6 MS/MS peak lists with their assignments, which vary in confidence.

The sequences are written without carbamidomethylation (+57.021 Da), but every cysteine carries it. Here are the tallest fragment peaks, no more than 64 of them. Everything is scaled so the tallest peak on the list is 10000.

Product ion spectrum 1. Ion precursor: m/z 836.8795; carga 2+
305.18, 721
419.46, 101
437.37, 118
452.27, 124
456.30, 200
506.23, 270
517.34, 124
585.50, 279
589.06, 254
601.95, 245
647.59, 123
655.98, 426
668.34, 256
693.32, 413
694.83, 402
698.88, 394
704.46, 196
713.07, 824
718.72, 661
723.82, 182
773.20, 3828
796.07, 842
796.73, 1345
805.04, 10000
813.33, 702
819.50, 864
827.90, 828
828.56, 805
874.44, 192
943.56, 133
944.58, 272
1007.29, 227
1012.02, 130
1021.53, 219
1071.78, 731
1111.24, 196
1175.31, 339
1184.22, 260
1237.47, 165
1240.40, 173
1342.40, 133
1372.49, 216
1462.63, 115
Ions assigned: 305.18 y3 +SAK; 874.44 b9; 1021.53 b10 +M[Oxidation]; 713.07 b7-NH3; 827.90 precursor-H2O++
Match: LASTNDKGSM[Oxidation]AM[Oxidation]ESAK, 0.90
Cleavages seen: 3 of 15; Protein match: Estrogen receptor (ESR1, P03372); Protein positions: 165-180; Protein's organism: Homo sapiens

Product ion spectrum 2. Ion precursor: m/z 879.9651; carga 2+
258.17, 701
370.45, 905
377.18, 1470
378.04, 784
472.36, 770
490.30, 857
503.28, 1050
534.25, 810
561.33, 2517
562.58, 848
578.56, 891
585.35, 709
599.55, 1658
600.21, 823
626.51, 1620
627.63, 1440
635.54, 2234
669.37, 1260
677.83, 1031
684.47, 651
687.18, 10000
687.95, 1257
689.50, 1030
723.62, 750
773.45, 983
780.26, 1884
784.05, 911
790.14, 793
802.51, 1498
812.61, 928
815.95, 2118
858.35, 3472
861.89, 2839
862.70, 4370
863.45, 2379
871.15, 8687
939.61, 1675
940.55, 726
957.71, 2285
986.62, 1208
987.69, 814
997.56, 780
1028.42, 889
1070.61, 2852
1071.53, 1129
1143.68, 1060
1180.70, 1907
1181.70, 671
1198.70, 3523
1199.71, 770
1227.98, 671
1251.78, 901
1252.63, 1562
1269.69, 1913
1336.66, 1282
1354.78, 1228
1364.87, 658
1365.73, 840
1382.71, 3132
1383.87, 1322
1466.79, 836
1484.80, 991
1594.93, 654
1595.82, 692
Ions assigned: 377.18 y3 +TEK; 490.30 y4 +L; 561.33 y5 +A; 689.50 y6 +Q; 802.51 y7 +L; 986.62 y9 +LA; 687.18 y12++ +TER; 780.26 y14++ +AD; 773.45 b7; 1070.61 b10 +LAL; 1198.70 b11 +Q; 1269.69 b12 +A; 635.54 b12++; 1382.71 b13 +L; 258.17 y2-H2O; 472.36 y4-H2O; 1180.70 b11-H2O; 1252.63 b12-NH3; 1364.87 b13-H2O; 1365.73 b13-NH3; 1466.79 b14-NH3; 1594.93 b15-H2O; 1354.78 y12-H2O or a13; 871.15 precursor-H2O++; 987.69 y9 M+1; 1071.53 b10 M+1; 1199.71 b11 M+1; 1383.87 b13 M+1
Match: EAADTERLALQALTEK, 0.99
Cleavages seen: 8 of 15; Protein match: Cytoskeleton-associated protein 4 (CKAP4, Q07065); Protein positions: 340-355; Protein's organism: Homo sapiens

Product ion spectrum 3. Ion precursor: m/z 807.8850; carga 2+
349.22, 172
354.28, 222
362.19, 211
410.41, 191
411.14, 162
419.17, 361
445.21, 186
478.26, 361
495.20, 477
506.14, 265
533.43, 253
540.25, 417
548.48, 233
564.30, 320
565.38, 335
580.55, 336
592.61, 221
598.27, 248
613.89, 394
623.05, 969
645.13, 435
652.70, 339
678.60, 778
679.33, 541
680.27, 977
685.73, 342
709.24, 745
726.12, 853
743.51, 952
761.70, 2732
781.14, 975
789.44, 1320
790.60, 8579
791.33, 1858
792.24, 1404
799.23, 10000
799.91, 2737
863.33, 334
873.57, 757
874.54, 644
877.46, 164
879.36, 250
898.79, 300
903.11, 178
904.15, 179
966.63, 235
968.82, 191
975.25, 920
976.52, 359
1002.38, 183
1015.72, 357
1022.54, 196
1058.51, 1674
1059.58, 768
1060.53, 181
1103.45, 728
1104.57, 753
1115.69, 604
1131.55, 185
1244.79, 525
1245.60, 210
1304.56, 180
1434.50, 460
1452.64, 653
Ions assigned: 495.20 y4; 873.57 y7 +HLQ; 1058.51 y9 +GQ; 1244.79 y11 +GE; 879.36 b8; 478.26 y4-NH3; 354.28 b3-NH3; 540.25 b5-NH3; 1103.45 b10-NH3; 623.05 y11++ or y5; 799.23 precursor-H2O++; 1059.58 y9 M+1; 1245.60 y11 M+1
Match: QNQGEGQHLQNSFK, 0.99
Cleavages seen: 5 of 13; Protein match: Protein Daple (CCDC88C, Q9P219); Protein positions: 1012-1025; Protein's organism: Homo sapiens

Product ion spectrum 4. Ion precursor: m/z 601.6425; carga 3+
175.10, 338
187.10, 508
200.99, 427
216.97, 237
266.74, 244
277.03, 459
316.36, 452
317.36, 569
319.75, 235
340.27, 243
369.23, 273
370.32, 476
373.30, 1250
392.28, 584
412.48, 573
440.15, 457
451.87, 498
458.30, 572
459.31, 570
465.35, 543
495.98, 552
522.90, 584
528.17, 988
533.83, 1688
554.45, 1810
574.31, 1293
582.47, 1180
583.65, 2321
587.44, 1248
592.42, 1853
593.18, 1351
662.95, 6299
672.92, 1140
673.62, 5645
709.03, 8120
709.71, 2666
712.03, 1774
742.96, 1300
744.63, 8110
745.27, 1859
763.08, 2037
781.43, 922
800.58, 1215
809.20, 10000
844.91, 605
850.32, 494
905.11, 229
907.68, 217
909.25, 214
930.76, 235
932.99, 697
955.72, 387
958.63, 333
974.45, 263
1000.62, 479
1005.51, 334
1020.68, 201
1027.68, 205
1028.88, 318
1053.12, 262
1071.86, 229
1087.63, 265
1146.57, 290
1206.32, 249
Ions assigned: 522.90 y10++; 673.62 y13++ +EAT; 709.03 y14++ +A; 744.63 y15++ +A; 809.20 y16++ +E; 187.10 b2 +DA; 587.44 b6; 1087.63 b12; 533.83 y16-H2O+++; 369.23 b4-H2O; 440.15 b5-H2O
Match: DAEAAEATAEGALKAEKK, 0.90
Cleavages seen: 7 of 17; Protein match: Nuclear receptor corepressor 2 (NCOR2, Q9Y618); Protein positions: 879-896; Protein's organism: Homo sapiens

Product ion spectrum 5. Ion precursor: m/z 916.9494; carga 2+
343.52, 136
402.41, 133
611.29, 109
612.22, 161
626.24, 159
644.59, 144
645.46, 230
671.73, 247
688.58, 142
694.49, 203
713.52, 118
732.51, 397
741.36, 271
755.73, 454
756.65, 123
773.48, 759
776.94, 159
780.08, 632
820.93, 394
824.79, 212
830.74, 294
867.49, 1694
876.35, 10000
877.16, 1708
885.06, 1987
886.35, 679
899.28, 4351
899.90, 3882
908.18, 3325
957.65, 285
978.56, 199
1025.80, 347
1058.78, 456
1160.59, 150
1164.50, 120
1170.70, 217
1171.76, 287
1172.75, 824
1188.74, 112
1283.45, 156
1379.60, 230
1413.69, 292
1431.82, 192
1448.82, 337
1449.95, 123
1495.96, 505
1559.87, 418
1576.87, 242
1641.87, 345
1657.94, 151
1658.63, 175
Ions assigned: 402.41 y3 +VQR; 645.46 y5 +NE; 773.48 y6 +Q; 957.65 y8 +AL; 1058.78 y9 +T; 1172.75 y10 +N; 1448.82 y12 +M[Oxidation]E; 1576.87 y13 +Q; 876.35 b7; 1188.74 b10 +ALQ; 1559.87 y13-NH3; 780.08 y13-H2O++; 1170.70 b10-H2O; 1171.76 b10-NH3; 1413.69 b12-H2O; 1641.87 b14-NH3; 908.18 precursor-H2O++; 877.16 b7 M+1; 1449.95 y12 M+1
Match: QKQM[Oxidation]ENTALQNEVQR, 0.99
Cleavages seen: 8 of 14; Protein match: Thyroid receptor-interacting protein 11 (TRIP11, Q15643); Protein positions: 1555-1569; Protein's organism: Homo sapiens

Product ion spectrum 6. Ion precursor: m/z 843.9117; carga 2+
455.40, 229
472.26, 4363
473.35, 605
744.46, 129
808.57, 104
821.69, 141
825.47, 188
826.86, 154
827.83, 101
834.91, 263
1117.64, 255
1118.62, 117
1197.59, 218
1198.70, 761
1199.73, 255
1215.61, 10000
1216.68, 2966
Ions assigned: 472.26 y4; 744.46 b9; 1215.61 b14; 455.40 y4-NH3; 1197.59 b14-H2O; 1198.70 b14-NH3; 834.91 precursor-H2O++; 473.35 y4 M+1; 1199.73 b14-NH3 M+1; 1216.68 b14 M+1
Match: RSGGGAGSNGSVLDPAER, 0.60

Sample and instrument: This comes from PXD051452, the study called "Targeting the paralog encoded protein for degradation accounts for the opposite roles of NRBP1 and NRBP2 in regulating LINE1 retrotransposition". Sample organism: Homo sapiens. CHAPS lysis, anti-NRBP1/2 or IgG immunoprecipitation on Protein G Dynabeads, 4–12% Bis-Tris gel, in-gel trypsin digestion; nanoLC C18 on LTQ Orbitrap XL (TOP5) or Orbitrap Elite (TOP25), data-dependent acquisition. Proteins were proteolysed with trypsin. Fragments were measured at unit resolution, so match them within 0.5 m/z.